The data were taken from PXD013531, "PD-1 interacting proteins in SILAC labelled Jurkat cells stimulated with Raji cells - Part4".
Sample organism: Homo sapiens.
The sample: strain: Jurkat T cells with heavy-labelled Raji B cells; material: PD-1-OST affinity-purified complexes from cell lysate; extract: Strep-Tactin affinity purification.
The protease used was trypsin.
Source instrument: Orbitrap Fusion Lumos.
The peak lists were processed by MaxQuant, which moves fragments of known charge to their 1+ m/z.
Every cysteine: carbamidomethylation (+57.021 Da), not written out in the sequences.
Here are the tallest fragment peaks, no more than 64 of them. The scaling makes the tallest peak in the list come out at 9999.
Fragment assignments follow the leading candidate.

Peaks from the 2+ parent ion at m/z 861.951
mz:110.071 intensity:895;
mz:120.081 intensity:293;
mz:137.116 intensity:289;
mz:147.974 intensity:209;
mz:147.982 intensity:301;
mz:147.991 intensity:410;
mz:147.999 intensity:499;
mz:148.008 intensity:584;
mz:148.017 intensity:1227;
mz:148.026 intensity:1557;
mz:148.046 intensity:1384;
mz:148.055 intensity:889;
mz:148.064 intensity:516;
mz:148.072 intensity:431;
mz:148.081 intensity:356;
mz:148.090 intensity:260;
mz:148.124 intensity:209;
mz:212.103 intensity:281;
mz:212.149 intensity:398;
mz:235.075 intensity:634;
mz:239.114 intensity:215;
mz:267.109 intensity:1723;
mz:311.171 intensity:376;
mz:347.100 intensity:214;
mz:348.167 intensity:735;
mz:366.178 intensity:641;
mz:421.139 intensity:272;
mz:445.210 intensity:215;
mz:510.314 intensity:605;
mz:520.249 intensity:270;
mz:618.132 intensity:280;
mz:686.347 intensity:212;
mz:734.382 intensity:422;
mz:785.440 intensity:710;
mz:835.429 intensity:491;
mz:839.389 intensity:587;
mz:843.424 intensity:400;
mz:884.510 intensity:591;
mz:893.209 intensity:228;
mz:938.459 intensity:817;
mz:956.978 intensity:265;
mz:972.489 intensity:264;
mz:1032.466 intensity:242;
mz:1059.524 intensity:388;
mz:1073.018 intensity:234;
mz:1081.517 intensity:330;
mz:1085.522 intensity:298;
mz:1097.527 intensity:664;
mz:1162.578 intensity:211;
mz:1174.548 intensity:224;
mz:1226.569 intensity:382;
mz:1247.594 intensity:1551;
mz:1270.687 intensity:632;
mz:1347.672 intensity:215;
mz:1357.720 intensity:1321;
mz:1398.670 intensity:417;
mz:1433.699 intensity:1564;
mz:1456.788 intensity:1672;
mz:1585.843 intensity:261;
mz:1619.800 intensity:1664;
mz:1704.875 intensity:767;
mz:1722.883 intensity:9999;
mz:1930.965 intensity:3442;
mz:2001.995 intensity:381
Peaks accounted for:
mz,ion
110.071,imm(H)
120.081,imm(F)
137.116,y1-H2O
212.149,y2
239.114,a2
267.109,b2
348.167,b3-H2O
366.178,b3
510.314,y6
785.440,y8
839.389,b8
884.510,y9
938.459,b9
1085.522,b10
1270.687,y13
1357.720,y14
1398.670,b14
1456.788,y15
1585.843,y16
1722.883,precursor
Sequence: HEVSGETVVFQGGALGK(+8.01)
Probability correct: 99%
PTMs: a heavy SILAC label on K17 | Molecular formula: C69[13C]6H119N19[15N]2O25 | Matched intensity: 47% | Backbone bonds with an ion: 10 of 16 | Source protein: Proteasome adapter and scaffold protein ECM29 (ECPAS, Q5VYK3) | Protein positions: 1040-1056 | Precursor neutral mass: 1721.887 Da | Order not shown by the fragments: G5-V8, G12-A14, G16-K17